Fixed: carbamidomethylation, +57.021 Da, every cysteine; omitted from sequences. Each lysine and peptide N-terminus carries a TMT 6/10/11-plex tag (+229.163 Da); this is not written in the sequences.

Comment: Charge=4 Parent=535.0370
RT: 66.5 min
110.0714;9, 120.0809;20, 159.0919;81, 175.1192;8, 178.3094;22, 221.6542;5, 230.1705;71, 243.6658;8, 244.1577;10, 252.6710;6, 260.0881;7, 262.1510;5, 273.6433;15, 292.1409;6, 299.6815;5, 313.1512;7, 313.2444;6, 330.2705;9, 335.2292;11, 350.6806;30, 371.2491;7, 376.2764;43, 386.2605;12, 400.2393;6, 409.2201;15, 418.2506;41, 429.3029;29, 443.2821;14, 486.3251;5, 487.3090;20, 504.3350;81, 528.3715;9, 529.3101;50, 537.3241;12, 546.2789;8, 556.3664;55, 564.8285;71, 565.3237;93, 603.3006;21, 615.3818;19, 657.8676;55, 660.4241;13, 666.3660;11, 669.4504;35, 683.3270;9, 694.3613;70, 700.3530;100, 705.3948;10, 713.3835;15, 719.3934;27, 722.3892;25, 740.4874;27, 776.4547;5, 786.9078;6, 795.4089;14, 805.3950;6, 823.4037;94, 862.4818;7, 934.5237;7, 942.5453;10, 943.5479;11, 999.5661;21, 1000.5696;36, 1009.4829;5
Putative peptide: TSFEEWAKPGHFSR [high, 99%]
Calculated mass: 2136.1158 Da
Matched intensity: 67%
Backbone bonds with an ion: 12 of 13
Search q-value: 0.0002
Protein: Photosystem I P700 chlorophyll a apoprotein A1 (psaA, P56766)
Position in protein: 21-34
Taxon: Arabidopsis thaliana
Order taken from the database: T1-S2
Matched peaks:
- 175.1192: y1
- 262.1510: y2
- 409.2201: y3
- 546.2789: y4
- 273.6433: y4²⁺
- 603.3006: y5
- 700.3530: y6
- 350.6806: y6²⁺
- 529.3101: y7²⁺
- 564.8285: y8²⁺
- 657.8676: y9²⁺
- 722.3892: y10²⁺
- 786.9078: y11²⁺
- 418.2506: b2
- 565.3237: b3
- 694.3613: b4
- 823.4037: b5
- 1009.4829: b6
- 719.3934: b8²⁺
- 683.3270: y6-NH3
- 713.3835: y10-H2O²⁺
- 400.2393: b2-H2O
- 805.3950: b5-H2O
- 537.3241: a3
- 666.3660: a4
- 795.4089: a5
- 292.1409: int. PGH
- 429.3029: int. AK
- 615.3818: int. WAK
- 110.0714: H immonium
- 120.0809: F immonium
- 159.0919: W immonium
- 230.1705: cleaved tag
Looks chimeric with: VNILASDGVQK/3 at m/z 534.66, with y1 376.2764, b2 443.2821, y2 504.3350, b3 556.3664, y4 660.4241, b4 669.4504, b5 740.4874, y6 862.4818, b7 942.5453, b8 999.5661

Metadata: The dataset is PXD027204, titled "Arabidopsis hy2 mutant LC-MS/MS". Organism(s): Arabidopsis thaliana. The study asks how the phytochromobilin synthase gene HY2 takes part in the salt stress response of Arabidopsis. Seedlings of wild type (Col-4) and the hy2 mutant were treated with 200 mM NaCl or water (mock) for 5 h. Proteins were compared by TMT6-labelled quantitative proteomics with peptide pre-fractionation. Experimental condition: strain: Col-4; material: seedlings; genotype: wild type; medium: half-strength Murashige and Skoog, 1% sucrose, agar; fraction: 5. Protease for the digest: trypsin. Note that the data were acquired on Orbitrap Fusion Lumos with HCD fragmentation.